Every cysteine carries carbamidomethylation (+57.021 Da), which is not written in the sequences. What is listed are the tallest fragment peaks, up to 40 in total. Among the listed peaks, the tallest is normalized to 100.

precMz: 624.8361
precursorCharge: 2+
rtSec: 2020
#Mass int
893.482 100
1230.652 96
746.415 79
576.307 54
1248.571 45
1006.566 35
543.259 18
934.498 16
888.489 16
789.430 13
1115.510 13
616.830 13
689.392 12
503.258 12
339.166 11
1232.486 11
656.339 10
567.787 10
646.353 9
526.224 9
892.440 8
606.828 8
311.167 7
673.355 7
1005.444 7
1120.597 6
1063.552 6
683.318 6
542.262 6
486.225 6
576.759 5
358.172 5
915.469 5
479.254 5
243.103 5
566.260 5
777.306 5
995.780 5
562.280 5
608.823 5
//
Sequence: QNIFGLPAGGFK (99%)
Mods: none
Theoretical neutral mass: 1247.6663 Da
Bonds covered: 7 of 11
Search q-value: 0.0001
Neutral mass: 1247.658 Da
Order not shown by the fragments: A8-K12
Assignments: 479.254 y5, 576.307 y6, 689.392 y7, 746.415 y8, 893.482 y9, 1006.566 y10, 1120.597 y11, 243.103 b2, 503.258 b4, 673.355 b6, 339.166 b3-NH3, 486.225 b4-NH3, 542.262 b5-H2O, 543.259 b5-NH3, 656.339 b6-NH3

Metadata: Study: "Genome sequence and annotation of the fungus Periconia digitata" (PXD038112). Material from Periconia digitata was analysed. Conditions of this sample: strain: Y3 (CNCM I-4278); material: mycelium. Enzymatic digestion was performed using trypsin. Measurements were performed with timsTOF Pro as the instrument.